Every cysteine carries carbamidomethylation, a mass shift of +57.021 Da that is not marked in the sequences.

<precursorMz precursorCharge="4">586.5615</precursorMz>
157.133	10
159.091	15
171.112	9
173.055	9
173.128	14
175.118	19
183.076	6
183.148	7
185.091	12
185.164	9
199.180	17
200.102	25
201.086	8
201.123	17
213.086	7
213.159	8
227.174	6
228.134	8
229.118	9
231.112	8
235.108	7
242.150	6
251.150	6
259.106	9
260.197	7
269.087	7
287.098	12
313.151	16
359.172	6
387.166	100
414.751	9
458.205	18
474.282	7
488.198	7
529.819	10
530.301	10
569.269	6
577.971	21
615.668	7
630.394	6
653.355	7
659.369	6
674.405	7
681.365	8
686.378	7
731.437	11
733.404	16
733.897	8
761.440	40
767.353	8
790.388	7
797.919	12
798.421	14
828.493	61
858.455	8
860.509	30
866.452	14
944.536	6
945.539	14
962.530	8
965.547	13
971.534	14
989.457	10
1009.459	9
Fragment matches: none
Sequence: no reliable match
Neutral mass: 2342.217 Da

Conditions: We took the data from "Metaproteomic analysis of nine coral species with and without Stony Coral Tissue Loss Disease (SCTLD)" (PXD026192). Conditions of this sample: organism: Dichocoenia stokesii; material: coral nubbin (tissue with skeleton). enzyme=trypsin. Instrument = Orbitrap Fusion Lumos.